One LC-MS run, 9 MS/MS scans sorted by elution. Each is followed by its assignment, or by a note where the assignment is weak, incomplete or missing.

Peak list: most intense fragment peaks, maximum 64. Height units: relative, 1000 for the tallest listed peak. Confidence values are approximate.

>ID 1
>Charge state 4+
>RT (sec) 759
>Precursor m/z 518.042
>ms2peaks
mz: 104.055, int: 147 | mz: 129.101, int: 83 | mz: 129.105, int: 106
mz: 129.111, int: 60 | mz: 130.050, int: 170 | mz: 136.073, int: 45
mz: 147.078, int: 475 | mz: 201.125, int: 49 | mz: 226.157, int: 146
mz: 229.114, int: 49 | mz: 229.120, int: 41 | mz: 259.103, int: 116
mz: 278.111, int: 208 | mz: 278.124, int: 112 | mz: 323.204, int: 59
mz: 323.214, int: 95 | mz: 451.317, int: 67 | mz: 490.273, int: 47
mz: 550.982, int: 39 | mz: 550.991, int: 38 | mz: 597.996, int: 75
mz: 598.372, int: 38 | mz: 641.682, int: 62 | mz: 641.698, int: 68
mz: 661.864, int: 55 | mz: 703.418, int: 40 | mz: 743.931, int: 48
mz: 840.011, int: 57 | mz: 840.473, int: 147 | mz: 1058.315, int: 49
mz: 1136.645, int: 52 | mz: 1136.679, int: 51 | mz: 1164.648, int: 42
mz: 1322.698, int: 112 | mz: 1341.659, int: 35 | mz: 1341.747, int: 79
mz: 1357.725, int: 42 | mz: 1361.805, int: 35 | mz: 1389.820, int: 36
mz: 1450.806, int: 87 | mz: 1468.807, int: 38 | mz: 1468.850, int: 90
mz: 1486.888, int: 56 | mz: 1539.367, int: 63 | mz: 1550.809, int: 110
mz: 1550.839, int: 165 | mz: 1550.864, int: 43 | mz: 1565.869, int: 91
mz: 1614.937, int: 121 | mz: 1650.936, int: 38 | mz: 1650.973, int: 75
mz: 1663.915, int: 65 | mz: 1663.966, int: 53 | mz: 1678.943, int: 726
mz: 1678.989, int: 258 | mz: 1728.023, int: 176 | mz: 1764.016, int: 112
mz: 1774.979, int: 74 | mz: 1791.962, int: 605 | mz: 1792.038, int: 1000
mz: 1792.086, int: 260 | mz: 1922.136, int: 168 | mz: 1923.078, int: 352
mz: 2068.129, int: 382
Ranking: {"KPPKPVSKM[Oxidation]RMATPLLMQ": "low", "KPPKPVSKMRM[Oxidation]ATPLLMQ": "low"}
The fragments leave the site open.
Species: Homo sapiens
Annotated peaks, taking the likeliest candidate:
| m/z | ion |
|---|---|
| 1792.038 | b16 |
| 1678.943 | b15 |
| 147.078 | y1 |
| 1923.078 | b17 |
| 130.050 | y1-NH3 |
| 104.055 | imm(M) |
| 226.157 | b2 |
| 1565.869 | b14 |
| 1450.806 | b13-H2O |
| 1774.979 | b16-NH3 |
| 641.698 | b17 3+ |
| 323.204 | b3 |
| 490.273 | b13 3+ |
| 1468.807 | b13 |

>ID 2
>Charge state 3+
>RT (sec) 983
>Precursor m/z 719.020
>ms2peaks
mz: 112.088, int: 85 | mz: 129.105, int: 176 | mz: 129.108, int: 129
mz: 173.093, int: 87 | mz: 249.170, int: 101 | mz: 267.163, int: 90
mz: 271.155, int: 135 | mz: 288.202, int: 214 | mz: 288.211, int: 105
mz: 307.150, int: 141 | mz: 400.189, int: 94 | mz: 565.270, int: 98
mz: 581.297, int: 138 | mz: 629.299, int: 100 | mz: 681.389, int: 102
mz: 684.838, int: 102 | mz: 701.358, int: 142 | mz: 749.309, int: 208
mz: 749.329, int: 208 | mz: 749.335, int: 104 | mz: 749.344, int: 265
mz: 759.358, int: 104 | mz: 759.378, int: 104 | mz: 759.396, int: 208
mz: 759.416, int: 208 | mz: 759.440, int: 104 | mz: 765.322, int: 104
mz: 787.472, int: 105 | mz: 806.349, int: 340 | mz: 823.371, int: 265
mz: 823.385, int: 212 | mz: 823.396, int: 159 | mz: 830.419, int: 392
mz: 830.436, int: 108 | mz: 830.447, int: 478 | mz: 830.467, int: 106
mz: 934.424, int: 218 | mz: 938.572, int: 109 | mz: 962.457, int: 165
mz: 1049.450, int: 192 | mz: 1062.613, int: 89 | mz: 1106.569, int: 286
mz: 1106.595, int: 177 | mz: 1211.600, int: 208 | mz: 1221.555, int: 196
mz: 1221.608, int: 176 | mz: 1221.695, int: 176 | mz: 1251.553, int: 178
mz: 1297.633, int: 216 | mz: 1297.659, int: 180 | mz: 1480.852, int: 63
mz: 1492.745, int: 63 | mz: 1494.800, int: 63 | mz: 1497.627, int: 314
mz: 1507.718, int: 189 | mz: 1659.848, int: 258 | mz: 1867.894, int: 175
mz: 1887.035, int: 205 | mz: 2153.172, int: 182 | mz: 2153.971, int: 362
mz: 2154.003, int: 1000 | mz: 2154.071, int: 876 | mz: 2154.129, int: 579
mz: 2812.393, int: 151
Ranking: {"RQDAYDGKDYIALNEDLR": "high"}
Modifications: none
Molecular formula: C92H143N27O33
Theoretical neutral mass: 2154.0342 Da
Species: Homo sapiens
Annotated peaks:
| m/z | ion |
|---|---|
| 806.349 | b7 |
| 934.424 | b8 |
| 288.202 | y2 |
| 759.396 | y6 |
| 749.329 | b6 |
| 1049.450 | b9 |
| 1106.595 | y9 |
| 1221.608 | y10 |
| 830.436 | y7 |
| 629.299 | y5-NH3 |
| 400.189 | b3 |
| 112.088 | imm(R-NH3) |

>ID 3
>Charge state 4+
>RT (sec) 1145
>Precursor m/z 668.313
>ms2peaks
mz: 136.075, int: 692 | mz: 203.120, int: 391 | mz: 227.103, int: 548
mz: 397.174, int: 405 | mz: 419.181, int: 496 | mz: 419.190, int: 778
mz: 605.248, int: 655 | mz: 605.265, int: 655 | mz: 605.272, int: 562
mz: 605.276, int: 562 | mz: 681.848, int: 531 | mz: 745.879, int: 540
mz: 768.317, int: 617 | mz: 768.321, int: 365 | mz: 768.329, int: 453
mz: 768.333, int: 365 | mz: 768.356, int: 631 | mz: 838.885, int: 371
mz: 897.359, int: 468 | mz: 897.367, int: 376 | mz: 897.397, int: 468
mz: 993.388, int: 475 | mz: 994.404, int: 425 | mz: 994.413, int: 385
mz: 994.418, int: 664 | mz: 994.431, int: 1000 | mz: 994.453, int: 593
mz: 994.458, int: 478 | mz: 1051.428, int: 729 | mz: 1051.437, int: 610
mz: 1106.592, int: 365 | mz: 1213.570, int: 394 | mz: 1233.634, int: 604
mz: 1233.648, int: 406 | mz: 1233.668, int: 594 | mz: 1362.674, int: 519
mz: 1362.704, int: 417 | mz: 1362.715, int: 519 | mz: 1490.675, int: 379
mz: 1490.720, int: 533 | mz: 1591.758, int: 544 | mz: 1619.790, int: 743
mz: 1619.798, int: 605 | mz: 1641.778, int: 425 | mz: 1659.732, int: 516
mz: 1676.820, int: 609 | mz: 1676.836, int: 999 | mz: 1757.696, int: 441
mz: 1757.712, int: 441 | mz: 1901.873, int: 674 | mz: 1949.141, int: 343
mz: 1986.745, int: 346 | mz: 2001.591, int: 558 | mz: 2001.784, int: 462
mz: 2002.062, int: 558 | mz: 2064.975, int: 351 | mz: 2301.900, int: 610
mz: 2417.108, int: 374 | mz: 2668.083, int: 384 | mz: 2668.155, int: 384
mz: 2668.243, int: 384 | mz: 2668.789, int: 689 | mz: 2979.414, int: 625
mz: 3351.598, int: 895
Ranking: {"SPRGEPRAPWVEQEGPEYWDRE": "high"}
Modifications: none
Molecular formula: C118H168N34O38
Theoretical neutral mass: 2669.2259 Da
Species: Homo sapiens
Annotated peaks:
| m/z | ion |
|---|---|
| 994.431 | y7 |
| 419.190 | y3 |
| 1619.790 | b14 |
| 136.075 | imm(Y) |
| 605.265 | y4 |
| 1051.437 | y8 |
| 1676.820 | b15 |
| 745.879 | b13 2+ |
| 681.848 | b12 2+ |
| 1362.704 | b12 |
| 1233.648 | b11 |
| 897.367 | y6 |
| 768.333 | y5 |

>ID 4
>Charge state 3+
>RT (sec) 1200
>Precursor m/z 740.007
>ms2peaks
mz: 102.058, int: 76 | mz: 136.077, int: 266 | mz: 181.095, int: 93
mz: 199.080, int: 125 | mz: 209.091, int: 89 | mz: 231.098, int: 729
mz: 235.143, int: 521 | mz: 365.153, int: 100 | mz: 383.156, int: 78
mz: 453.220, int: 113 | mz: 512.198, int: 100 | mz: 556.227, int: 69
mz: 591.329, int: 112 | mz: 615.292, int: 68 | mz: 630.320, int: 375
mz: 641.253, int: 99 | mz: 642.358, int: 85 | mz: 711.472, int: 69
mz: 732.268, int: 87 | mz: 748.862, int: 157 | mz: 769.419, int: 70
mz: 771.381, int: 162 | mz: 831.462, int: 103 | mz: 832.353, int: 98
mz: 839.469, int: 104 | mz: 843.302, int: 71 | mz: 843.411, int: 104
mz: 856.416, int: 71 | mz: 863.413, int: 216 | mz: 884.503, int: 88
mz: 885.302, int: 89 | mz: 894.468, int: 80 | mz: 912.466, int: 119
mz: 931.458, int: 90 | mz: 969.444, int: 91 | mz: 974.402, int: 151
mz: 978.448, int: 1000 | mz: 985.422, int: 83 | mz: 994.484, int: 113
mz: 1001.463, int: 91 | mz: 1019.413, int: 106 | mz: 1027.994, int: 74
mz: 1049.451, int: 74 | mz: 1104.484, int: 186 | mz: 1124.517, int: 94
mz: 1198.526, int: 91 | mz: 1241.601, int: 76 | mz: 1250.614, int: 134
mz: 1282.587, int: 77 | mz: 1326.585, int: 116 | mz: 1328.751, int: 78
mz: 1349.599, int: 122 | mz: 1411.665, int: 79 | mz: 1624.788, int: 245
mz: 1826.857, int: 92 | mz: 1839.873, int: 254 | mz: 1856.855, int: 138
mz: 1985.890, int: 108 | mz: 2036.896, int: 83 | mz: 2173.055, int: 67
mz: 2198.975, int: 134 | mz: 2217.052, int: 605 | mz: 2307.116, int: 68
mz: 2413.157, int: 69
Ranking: {"YVDDTQFVRFDSDAASPRE": "high"}
Modifications: none
Molecular formula: C96H140N26O35
Theoretical neutral mass: 2216.9974 Da
Species: Homo sapiens
Annotated peaks:
| m/z | ion |
|---|---|
| 978.448 | y17 2+ |
| 235.143 | a2 |
| 630.320 | y6 |
| 136.077 | imm(Y) |
| 1624.788 | y14 |
| 863.413 | y15 2+ |
| 748.862 | y13 2+ |
| 1124.517 | b9 |
| 969.444 | y17-H2O 2+ |
| 2036.896 | y18-H2O |
| 1027.994 | y18 2+ |

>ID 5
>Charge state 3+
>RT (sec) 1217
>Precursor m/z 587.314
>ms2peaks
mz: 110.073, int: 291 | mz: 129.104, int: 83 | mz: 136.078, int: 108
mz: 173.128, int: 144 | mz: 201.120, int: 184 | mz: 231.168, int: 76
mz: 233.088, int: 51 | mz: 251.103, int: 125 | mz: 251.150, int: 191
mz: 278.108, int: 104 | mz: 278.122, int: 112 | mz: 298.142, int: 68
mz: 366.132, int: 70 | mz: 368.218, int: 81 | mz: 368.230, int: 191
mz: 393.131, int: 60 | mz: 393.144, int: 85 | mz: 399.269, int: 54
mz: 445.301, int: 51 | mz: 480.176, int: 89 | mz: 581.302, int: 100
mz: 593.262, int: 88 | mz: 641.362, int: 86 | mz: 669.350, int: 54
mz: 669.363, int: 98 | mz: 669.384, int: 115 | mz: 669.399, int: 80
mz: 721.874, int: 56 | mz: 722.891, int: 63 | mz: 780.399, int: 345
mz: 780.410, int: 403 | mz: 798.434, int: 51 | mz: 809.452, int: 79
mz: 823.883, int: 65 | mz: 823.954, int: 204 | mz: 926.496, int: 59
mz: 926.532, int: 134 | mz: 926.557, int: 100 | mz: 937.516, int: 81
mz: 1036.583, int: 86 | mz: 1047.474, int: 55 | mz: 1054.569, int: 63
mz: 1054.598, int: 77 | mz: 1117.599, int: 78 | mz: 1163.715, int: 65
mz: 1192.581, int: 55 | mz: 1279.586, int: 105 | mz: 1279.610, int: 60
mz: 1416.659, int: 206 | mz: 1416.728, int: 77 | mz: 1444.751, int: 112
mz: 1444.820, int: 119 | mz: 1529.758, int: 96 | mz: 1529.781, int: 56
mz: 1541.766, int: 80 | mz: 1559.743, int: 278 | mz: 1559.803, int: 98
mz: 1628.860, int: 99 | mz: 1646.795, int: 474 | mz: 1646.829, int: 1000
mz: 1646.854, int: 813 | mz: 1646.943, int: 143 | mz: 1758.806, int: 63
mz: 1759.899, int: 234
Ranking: {"LSDYNIQKESTLHLV": "very high"}
Modifications: none
Molecular formula: C78H126N20O26
Theoretical neutral mass: 1758.9152 Da
Annotated peaks:
| m/z | ion |
|---|---|
| 1646.829 | y14 |
| 780.410 | y13 2+ |
| 110.073 | imm(H) |
| 251.150 | int LH |
| 368.230 | y3 |
| 201.120 | b2 |
| 173.128 | a2 |
| 926.532 | y8 |
| 1444.751 | y12 |
| 136.078 | imm(Y) |
| 581.302 | precursor-H2O 3+ |
| 1628.860 | y14-H2O |
| 1559.803 | y13 |
| 1529.758 | b13 |
| 593.262 | b5 |
| 1036.583 | y9-H2O |
| 641.362 | y11 2+ |
| 1541.766 | y13-H2O |
| 669.399 | y6 |
| 1054.598 | y9 |
| 231.168 | y2 |
| 366.132 | int SDY |
| 298.142 | b3-H2O |
| 722.891 | y12 2+ |
| 1279.610 | b11 |
| 798.434 | y7 |

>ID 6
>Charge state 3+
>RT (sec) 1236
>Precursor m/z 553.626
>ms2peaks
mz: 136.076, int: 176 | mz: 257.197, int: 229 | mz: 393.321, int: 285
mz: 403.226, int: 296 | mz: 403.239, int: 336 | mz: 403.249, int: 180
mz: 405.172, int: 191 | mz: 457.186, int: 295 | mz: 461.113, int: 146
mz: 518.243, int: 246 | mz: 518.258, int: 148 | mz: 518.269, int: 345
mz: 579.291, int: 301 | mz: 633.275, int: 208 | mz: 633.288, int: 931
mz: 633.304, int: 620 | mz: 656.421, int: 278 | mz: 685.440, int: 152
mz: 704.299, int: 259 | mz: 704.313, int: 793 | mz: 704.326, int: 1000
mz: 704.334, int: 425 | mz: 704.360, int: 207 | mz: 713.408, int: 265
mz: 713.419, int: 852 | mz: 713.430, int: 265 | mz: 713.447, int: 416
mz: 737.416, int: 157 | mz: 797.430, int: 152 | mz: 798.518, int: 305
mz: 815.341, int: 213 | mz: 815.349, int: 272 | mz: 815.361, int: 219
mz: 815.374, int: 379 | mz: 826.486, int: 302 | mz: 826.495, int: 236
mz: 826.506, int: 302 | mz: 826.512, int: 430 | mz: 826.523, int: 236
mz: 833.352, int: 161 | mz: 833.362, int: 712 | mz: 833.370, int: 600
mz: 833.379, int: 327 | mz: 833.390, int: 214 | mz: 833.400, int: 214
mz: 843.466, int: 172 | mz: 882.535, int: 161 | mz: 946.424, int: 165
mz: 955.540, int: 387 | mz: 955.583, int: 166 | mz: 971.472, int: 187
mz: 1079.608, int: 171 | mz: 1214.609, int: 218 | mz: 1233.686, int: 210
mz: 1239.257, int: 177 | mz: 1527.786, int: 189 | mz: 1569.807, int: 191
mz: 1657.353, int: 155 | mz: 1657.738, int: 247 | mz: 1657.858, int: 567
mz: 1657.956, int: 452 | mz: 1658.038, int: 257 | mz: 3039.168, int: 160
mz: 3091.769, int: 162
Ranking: {"KILDSVGIEADDDRL": "very high"}
Modifications: none
Molecular formula: C70H119N19O27
Theoretical neutral mass: 1657.8523 Da
Species: Homo sapiens
Annotated peaks:
| m/z | ion |
|---|---|
| 704.326 | y6 |
| 633.288 | y5 |
| 713.419 | b7 |
| 833.362 | y7 |
| 955.540 | b9 |
| 826.506 | b8 |
| 403.226 | y3 |
| 815.349 | y7-H2O |
| 1527.786 | b14 |
| 518.258 | y4 |

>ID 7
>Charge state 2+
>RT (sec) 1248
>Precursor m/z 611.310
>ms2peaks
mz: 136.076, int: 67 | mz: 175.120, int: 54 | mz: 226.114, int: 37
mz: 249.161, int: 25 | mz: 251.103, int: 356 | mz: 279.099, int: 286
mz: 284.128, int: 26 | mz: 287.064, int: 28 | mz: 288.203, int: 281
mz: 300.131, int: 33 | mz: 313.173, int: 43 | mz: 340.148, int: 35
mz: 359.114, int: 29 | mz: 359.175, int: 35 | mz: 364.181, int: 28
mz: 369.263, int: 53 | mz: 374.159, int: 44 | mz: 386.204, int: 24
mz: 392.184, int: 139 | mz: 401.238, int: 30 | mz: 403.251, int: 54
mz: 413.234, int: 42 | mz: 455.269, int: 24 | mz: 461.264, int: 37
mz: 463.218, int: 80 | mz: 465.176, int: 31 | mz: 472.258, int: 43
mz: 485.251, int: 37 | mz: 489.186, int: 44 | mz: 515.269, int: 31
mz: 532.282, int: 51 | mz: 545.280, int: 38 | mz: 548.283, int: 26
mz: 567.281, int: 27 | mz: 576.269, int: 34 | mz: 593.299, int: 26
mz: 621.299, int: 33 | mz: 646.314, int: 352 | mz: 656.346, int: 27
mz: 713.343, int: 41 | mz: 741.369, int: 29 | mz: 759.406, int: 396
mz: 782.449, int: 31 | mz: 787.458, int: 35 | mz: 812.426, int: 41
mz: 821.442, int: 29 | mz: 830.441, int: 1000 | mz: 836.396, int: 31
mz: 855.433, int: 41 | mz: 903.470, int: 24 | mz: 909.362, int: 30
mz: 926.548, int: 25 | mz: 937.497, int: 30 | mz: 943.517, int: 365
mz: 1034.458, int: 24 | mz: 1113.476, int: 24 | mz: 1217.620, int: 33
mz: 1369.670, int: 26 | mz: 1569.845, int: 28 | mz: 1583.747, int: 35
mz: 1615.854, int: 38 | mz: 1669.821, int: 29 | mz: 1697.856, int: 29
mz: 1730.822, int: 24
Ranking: {"DYIALNEDLR": "low", "DYLALNEDLR": "low"}
The sequence fits with Ile and with Leu.
Annotated peaks, taking the likeliest candidate:
| m/z | ion |
|---|---|
| 830.441 | y7 |
| 759.406 | y6 |
| 943.517 | y8 |
| 251.103 | a2 |
| 646.314 | y5 |
| 279.099 | b2 |
| 288.203 | y2 |
| 392.184 | b3 |
| 463.218 | b4 |
| 136.076 | imm(Y) |
| 175.120 | y1 |
| 532.282 | y4 |
| 472.258 | y8 2+ |
| 812.426 | y7-H2O |
| 545.280 | y9-NH3 2+ |
| 364.181 | a3 |
| 386.204 | y3-NH3 |

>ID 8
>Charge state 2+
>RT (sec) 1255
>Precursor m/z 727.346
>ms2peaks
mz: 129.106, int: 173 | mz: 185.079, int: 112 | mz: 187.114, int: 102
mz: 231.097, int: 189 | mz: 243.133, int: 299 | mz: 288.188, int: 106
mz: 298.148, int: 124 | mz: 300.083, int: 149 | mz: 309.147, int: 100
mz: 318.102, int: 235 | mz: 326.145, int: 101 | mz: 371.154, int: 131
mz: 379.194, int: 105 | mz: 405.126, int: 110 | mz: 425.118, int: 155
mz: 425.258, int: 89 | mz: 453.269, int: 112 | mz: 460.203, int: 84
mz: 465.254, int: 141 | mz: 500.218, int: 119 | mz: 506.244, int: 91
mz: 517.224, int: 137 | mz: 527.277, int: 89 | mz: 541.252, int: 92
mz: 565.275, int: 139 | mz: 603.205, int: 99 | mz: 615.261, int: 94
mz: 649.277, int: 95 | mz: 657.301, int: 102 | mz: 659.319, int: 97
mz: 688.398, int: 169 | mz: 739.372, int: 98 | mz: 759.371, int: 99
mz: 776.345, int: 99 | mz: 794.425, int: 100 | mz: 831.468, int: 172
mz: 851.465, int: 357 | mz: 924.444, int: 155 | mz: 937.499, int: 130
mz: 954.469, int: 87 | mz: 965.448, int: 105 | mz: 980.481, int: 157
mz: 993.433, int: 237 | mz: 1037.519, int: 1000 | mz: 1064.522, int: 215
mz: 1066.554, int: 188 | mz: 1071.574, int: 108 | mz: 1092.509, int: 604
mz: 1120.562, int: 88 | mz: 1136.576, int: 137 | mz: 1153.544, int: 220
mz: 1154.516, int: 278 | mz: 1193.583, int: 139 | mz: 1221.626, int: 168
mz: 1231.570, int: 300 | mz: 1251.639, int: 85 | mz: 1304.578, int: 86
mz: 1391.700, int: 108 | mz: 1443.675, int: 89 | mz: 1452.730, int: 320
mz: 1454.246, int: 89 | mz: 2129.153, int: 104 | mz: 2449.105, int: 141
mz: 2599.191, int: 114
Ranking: {"DSDVGEYRAVTEL": "very high"}
Modifications: none
Molecular formula: C61H96N16O25
Theoretical neutral mass: 1452.6733 Da
Annotated peaks:
| m/z | ion |
|---|---|
| 1037.519 | y9 |
| 1092.509 | b10 |
| 851.465 | y7 |
| 243.133 | y2-H2O |
| 993.433 | b9 |
| 688.398 | y6 |
| 300.083 | b3-H2O |
| 1136.576 | y10 |
| 1304.578 | b12-H2O |
| 1251.639 | y11 |

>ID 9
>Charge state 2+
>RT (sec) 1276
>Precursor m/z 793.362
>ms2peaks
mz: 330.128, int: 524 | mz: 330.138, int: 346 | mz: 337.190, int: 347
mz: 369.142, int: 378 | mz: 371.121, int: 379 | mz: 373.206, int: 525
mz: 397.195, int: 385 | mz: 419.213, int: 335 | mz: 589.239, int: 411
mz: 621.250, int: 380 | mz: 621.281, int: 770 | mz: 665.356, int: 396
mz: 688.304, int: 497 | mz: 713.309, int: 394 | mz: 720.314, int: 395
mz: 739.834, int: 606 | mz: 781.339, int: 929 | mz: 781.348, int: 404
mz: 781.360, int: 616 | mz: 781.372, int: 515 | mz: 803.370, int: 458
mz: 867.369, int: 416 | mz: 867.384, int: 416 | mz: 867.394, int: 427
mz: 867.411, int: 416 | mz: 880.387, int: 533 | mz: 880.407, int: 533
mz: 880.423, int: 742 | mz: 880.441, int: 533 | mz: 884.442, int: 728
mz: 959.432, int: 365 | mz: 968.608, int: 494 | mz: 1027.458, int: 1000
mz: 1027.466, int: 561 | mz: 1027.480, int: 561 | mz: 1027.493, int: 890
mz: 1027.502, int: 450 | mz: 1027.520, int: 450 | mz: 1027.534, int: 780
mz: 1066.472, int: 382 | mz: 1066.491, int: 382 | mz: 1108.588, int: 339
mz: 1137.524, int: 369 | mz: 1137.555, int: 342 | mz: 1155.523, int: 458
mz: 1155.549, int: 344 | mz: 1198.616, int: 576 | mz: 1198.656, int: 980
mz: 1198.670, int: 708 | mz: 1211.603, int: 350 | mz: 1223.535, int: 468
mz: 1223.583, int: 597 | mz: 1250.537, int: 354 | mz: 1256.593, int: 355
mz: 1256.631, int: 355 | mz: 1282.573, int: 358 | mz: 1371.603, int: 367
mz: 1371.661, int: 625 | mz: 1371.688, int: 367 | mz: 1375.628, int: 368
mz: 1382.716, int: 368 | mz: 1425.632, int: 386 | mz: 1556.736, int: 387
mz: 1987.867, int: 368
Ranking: {"VDDTQFVRFDSDAA": "very high"}
Modifications: none
Molecular formula: C68H100N18O26
Theoretical neutral mass: 1584.7056 Da
Annotated peaks:
| m/z | ion |
|---|---|
| 880.423 | y8 |
| 739.834 | b13-H2O 2+ |
| 1223.583 | b10 |
| 1027.480 | y9 |
| 330.128 | b3 |
| 688.304 | b6-H2O |
| 781.348 | y7 |
| 713.309 | b12 2+ |
| 1425.632 | b12 |
| 1137.524 | y10-H2O |
| 1371.603 | y12 |
| 1256.593 | y11 |
| 1155.549 | y10 |

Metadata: The sample was obtained from Homo sapiens. Sample conditions: run type: fraction series; strain: IHW09023; material: HLA-homozygous B lymphoblastoid cells; medium: RPMI with 15% fetal bovine serum and sodium pyruvate; extract: HLA-DQ-bound peptides (SPVL3 antibody affinity eluate); fraction: RP-HPLC fraction 21. The peptides went into the measurement without being digested by a protease. Instrument = TripleTOF 5600.